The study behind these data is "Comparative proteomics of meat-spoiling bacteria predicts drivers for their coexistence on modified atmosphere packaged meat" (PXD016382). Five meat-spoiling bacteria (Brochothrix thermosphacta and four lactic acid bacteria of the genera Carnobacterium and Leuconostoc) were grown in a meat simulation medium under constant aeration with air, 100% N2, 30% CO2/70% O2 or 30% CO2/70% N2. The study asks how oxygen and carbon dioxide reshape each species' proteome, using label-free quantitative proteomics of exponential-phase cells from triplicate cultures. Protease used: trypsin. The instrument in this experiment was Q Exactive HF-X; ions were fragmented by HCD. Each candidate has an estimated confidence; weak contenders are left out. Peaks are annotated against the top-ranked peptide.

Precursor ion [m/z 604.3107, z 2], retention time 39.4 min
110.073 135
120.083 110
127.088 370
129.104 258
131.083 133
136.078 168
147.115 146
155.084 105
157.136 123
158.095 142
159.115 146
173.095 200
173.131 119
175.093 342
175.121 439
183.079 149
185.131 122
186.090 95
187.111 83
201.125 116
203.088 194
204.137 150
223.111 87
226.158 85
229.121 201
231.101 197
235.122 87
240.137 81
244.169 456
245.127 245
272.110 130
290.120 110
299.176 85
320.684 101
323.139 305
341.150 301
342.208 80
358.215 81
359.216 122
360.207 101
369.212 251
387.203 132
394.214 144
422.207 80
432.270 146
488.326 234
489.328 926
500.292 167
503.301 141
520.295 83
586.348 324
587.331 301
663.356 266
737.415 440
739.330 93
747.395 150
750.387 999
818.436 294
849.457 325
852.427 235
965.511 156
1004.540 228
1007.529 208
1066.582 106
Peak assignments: 231.101 -> y2 +PD | 387.203 -> y3 +R | 500.292 -> y4 +L | 663.356 -> y5 +Y | 750.387 -> y6 +S | 849.457 -> y7 +V | 1007.529 -> y9 +GT | 183.079 -> b2-H2O | 341.150 -> b4-H2O | 173.095 -> a2 | 520.295 -> int SYLR | 136.078 -> Imm-Y
Peptide call: EAGTVSYLRPD
Posterior probability: 99%
Modified residues: none | Formula: C52H82N14O19 | Calculated monoisotopic mass: 1206.5881 Da | Intensity explained: 24% | Bond coverage: 7 of 10 | Specificity: one end was not made by the enzyme